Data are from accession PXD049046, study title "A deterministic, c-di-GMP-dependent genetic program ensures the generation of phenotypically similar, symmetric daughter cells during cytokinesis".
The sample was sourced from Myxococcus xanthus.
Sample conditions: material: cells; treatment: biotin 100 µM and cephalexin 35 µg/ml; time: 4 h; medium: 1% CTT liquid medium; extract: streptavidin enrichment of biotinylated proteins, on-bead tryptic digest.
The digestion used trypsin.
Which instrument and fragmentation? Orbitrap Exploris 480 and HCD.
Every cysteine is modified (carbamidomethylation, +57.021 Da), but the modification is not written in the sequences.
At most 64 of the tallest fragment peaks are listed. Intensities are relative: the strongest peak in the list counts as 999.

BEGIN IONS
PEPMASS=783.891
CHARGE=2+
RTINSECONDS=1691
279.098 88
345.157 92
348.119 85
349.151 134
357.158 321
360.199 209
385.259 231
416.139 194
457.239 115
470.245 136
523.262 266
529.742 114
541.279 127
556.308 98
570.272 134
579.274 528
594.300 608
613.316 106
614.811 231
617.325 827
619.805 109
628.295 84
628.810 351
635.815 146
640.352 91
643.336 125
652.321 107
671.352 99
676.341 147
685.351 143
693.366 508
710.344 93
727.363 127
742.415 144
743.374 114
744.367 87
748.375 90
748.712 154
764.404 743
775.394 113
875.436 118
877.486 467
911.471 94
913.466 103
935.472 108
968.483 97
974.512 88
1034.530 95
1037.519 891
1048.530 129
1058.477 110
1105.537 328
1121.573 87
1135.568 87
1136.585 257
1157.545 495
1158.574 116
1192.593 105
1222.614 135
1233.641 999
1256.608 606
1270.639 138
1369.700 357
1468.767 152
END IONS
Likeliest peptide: GFEPVCLAVAYGQR (high)
Mods: only the fixed ones | Elemental formula: C70H107N19O20S | Share of listed intensity explained: 47% | Backbone bonds with an ion: 9 of 13 | Organism: Myxococcus xanthus | Measured neutral mass: 1565.767 Da
Explained peaks:
345.157  internal CLA
349.151  internal YGQ
357.158  internal PVC
360.199  y_3+
470.245  internal PVCL
523.262  y_4+
541.279  internal PVCLA
594.300  y_5+
617.325  y_11++
640.352  internal PVCLAV
676.341  y_6-NH3+
693.366  y_6+
764.404  y_7+
877.486  y_8+
1037.519  y_9+
1136.585  y_10+
1233.641  y_11+